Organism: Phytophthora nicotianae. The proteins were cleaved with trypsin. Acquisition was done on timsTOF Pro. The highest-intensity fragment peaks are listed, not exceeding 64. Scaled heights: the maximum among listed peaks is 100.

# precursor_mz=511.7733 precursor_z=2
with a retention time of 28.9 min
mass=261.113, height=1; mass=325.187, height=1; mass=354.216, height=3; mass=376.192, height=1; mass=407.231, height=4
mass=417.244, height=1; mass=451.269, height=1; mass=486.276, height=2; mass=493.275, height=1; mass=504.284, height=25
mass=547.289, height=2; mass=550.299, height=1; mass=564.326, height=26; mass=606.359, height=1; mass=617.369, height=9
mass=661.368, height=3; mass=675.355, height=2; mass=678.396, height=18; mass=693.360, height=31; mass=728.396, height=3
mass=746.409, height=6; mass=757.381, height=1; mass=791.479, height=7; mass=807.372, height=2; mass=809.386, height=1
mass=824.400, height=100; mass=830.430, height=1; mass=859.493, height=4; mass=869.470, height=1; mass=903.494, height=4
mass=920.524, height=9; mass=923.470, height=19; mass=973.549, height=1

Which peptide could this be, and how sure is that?
  VVMEFLER | 98%

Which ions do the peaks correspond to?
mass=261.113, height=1 [unassigned]; mass=325.187, height=1 [unassigned]; mass=354.216, height=3 [unassigned]; mass=376.192, height=1 [unassigned]; mass=407.231, height=4 [unassigned]
mass=417.244, height=1 [y3+]; mass=451.269, height=1 [unassigned]; mass=486.276, height=2 [unassigned]; mass=493.275, height=1 [unassigned]; mass=504.284, height=25 [unassigned]
mass=547.289, height=2 [y4-NH3+]; mass=550.299, height=1 [unassigned]; mass=564.326, height=26 [unassigned]; mass=606.359, height=1 [unassigned]; mass=617.369, height=9 [unassigned]
mass=661.368, height=3 [unassigned]; mass=675.355, height=2 [y5-H2O+]; mass=678.396, height=18 [unassigned]; mass=693.360, height=31 [y5+]; mass=728.396, height=3 [unassigned]
mass=746.409, height=6 [unassigned]; mass=757.381, height=1 [unassigned]; mass=791.479, height=7 [unassigned]; mass=807.372, height=2 [y6-NH3+]; mass=809.386, height=1 [unassigned]
mass=824.400, height=100 [y6+]; mass=830.430, height=1 [unassigned]; mass=859.493, height=4 [unassigned]; mass=869.470, height=1 [unassigned]; mass=903.494, height=4 [unassigned]
mass=920.524, height=9 [unassigned]; mass=923.470, height=19 [y7+]; mass=973.549, height=1 [unassigned]

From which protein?
Adipocyte plasma membrane-associated protein (AM587_10004961, W2J1P1), residues 226 to 233; the same sequence is also encoded elsewhere (other genes: 1).

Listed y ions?
y3, y5, y6 and y7.

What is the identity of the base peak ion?
m/z 824.400 is due to y6+, that is, the last 6 residues (MEFLER), charge 1+.

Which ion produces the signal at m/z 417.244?
m/z 417.244, ion y3+, the last 3 residues (LER), charge 1+.